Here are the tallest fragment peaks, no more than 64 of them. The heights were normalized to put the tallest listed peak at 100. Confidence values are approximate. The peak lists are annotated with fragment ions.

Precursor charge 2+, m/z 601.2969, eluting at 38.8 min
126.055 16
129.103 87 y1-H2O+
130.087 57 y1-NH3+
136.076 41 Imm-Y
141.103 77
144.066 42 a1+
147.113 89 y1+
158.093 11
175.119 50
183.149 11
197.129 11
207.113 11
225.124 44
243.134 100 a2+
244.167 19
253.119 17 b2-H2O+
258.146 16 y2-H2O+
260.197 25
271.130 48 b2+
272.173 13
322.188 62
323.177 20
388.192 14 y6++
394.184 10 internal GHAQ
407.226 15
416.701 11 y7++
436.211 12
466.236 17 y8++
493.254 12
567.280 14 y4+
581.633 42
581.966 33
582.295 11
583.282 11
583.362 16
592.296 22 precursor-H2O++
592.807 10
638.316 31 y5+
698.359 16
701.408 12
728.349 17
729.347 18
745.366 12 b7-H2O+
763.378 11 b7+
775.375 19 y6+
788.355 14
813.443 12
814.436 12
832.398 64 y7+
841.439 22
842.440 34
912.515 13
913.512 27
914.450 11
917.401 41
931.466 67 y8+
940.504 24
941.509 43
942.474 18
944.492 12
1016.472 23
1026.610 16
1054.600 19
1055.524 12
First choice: (+42.01)-EVVGHAQYEK
Match confidence: 50%
Other contenders: none in contention

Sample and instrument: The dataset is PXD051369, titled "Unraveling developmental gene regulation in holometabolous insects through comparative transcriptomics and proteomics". Species sampled: Bombyx mori. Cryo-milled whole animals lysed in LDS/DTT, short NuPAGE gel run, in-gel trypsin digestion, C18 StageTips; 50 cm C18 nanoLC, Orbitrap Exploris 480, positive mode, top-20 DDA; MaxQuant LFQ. Conditions of this sample: material: whole animal; time: pupa, day 3 post-pupation; stage: pupa. The peptides result from digestion with trypsin. The fragmentation method was HCD, and the measurements were made on Orbitrap Exploris 480.